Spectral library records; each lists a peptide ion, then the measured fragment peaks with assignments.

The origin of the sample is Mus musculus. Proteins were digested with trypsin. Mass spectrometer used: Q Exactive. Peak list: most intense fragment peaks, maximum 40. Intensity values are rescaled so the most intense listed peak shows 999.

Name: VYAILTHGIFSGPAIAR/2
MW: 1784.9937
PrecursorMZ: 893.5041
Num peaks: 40
110.071 265 imm H
120.080 84 imm F
136.076 316 imm Y
138.055 118
145.109 167
157.133 115
175.119 442 y1
195.088 152 internal HG
204.086 151
215.138 67 internal LT
228.052 81
235.107 122 internal YA
235.144 508 a2
239.114 174 internal TH
246.156 94 y2
263.139 999 b2
291.215 111
296.136 117 internal THG
334.175 949 b3
348.192 121 internal YAI
359.239 67 y3
417.211 91
419.265 171 a4
447.260 120 b4
522.302 85
526.786 86
527.331 108 y5
563.312 90 y11²⁺
584.351 129 y6
671.384 236 y7
818.451 408 y8
897.480 86
931.535 213 y9
988.557 801 y10
997.564 66
1108.598 108 y11-NH3
1125.614 601 y11
1226.664 413 y12
1339.744 294 y13
1452.833 82 y14
Reliability: 99%

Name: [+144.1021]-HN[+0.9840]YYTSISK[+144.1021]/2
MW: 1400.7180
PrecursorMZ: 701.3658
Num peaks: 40
104.111 76
110.071 370 imm H
136.076 249 imm Y
145.109 463 intact tag
158.092 61
163.118 135
175.119 213
179.064 320
181.069 128
228.183 106
233.092 72
251.102 79 internal N[+0.9840]Y-CO
253.093 97
276.080 90
279.097 69 internal N[+0.9840]Y
282.168 147 b1
283.140 60
291.215 661 y1
299.138 87 internal YY-CO
300.179 178
327.133 100 internal YY
334.139 75
348.236 59
360.236 79 y2-H2O
378.247 999 y2
392.262 74
397.195 267 b2
416.155 63
489.279 59
491.331 248 y3
497.204 70
560.257 73 b3
560.354 60 y4-H2O
578.363 407 y4
679.411 289 y5
818.460 82
842.475 240 y6
1005.537 483 y7
1120.565 199 y8
1257.623 220
Reliability: 99%

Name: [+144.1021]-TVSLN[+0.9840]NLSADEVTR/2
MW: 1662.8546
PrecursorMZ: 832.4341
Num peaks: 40
110.071 116
145.108 465 intact tag
158.092 144 y1-NH3
175.119 604 y1
201.123 96 internal SL
204.145 112
218.161 464 a1
228.146 99
230.077 104 internal N[+0.9840]N
232.141 156
245.076 96 internal DE
246.156 682 b1
259.140 191 y2-NH3
276.166 274 y2
291.214 221
317.230 109 a2
345.225 271 b2
375.235 240 y3
404.262 107 a3
414.246 627 b3-H2O
432.257 390 b3
444.222 119
504.277 894 y4
527.331 162 b4-H2O
615.346 107
628.341 238
660.370 137 b5
729.395 92
777.372 167 y7
890.460 147 y8
987.477 150 y9-NH3
1004.500 999 y9
1073.518 114
1102.503 151 y10-NH3
1119.527 577 y10
1220.591 140
1232.611 160 y11
1319.644 205 y12
1432.671 106
1519.737 183
Reliability: 99%